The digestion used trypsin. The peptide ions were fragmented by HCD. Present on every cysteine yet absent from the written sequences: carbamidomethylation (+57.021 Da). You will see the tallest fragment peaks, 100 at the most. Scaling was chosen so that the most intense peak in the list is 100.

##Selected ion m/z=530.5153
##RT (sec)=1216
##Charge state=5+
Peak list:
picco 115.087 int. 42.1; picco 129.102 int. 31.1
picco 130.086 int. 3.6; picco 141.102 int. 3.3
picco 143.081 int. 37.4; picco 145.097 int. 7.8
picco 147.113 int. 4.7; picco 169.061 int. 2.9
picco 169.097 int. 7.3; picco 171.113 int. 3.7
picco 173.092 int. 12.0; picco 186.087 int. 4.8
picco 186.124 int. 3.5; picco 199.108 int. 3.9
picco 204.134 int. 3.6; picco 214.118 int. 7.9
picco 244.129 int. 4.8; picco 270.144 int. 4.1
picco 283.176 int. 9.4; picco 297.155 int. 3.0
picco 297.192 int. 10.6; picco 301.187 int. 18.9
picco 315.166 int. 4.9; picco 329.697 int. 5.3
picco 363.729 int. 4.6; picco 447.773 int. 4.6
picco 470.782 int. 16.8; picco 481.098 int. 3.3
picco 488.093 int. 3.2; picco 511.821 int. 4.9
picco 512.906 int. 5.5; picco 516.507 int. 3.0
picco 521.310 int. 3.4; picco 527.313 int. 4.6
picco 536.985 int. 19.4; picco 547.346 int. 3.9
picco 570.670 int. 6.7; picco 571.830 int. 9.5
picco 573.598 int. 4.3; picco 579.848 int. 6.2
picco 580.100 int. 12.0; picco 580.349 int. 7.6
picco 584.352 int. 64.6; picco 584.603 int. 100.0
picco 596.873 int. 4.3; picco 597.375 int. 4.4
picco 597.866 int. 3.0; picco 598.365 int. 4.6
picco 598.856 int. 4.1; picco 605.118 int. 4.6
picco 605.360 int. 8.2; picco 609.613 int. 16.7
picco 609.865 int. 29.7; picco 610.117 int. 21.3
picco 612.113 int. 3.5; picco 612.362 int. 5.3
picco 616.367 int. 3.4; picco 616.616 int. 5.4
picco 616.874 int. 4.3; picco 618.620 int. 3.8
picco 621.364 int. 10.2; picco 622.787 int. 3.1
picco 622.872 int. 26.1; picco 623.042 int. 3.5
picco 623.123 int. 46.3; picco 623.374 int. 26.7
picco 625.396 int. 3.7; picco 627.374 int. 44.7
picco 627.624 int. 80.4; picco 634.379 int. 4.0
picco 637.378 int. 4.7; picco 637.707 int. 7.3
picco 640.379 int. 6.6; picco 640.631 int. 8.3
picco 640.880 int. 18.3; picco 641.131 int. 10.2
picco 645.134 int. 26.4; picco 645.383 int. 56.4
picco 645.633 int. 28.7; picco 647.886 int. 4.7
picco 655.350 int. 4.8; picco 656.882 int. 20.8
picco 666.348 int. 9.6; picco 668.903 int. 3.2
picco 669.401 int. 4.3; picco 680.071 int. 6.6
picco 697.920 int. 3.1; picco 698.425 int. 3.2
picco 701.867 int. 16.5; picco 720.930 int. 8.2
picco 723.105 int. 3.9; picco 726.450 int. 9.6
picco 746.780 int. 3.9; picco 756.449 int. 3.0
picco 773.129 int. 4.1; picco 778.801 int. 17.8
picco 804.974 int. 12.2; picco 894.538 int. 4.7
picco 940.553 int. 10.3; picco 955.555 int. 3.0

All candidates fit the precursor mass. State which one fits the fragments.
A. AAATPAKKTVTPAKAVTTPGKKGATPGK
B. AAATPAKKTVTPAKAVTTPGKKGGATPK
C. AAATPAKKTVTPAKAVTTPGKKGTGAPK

Candidate A. Number of matched b and y ions: 23 for A, 21 for B and 21 for C.

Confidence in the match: 99%
Identified fragments: 115.087 -> a(2); 143.081 -> b(2); 129.102 -> y(1)-H2O; 656.882 -> y(14) 2+; 536.985 -> y(17) 3+; 301.187 -> y(3); 778.801 -> y(24) 3+; 470.782 -> y(10) 2+; 804.974 -> y(17) 2+; 297.192 -> int PAK; 940.553 -> y(10); 621.364 -> y(13) 2+; 571.830 -> y(12) 2+; 283.176 -> y(3)-H2O; 720.930 -> y(15) 2+; 214.118 -> b(3); 637.707 -> y(20) 3+ 13C; 570.670 -> y(18) 3+; 680.071 -> y(21) 3+; 640.379 -> y(7)-H2O; 329.697 -> y(7) 2+; 612.362 -> y(13)-H2O 2+; 315.166 -> b(4); 244.129 -> int AAT; 147.113 -> y(1); 637.378 -> y(20) 3+; 669.401 -> b(14) 2+ 13C; 270.144 -> int ATP; 130.086 -> y(1)-NH3; 204.134 -> y(2); 186.124 -> a(3); 521.310 -> y(11) 2+; 668.903 -> b(14) 2+; 297.155 -> b(4)-H2O; 955.555 -> y(20) 2+; 756.449 -> y(16) 2+